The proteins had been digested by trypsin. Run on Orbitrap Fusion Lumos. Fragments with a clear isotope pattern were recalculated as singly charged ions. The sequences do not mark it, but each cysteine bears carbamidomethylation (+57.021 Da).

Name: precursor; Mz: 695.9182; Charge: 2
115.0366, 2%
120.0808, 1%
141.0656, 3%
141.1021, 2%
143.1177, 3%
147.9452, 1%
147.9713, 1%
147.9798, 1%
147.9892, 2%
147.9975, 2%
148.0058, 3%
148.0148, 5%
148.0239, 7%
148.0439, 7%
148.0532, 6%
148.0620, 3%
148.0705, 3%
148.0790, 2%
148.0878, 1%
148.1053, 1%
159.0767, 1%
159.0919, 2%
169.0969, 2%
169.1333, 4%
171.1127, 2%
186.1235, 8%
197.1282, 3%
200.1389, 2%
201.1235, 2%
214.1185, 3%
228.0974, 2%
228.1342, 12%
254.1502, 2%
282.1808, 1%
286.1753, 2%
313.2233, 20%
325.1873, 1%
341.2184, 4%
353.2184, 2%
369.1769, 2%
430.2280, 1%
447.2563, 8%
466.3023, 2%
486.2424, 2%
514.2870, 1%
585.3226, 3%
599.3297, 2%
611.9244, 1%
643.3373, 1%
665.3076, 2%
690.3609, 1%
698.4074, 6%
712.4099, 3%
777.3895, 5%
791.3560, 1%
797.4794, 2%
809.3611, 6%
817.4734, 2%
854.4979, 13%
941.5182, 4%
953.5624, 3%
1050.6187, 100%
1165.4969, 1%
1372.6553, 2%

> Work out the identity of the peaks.
y2+ +TR[Label:13C(6)15N(4)] at 286.1753, y4+ +VE at 514.2870, y5+ +A at 585.3226, y6+ +I at 698.4074, y7+ +V at 797.4794, y8+ +G at 854.4979, y9+ +V at 953.5624, y10+ +P at 1050.6187, b2+ +LG at 171.1127, b3+ +G at 228.1342, b4+ +I at 341.2184, a2+ at 143.1177, a3+ at 200.1389, a4+ at 313.2233, int. PV-CO at 169.1333, int. PV at 197.1282, int. PVG at 254.1502, int. GGIP at 325.1873, int. PVGV at 353.2184, int. PVGVI at 466.3023

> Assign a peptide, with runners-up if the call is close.
1. LGGIPVGVIAVETR[Label:13C(6)15N(4)] | high, 99%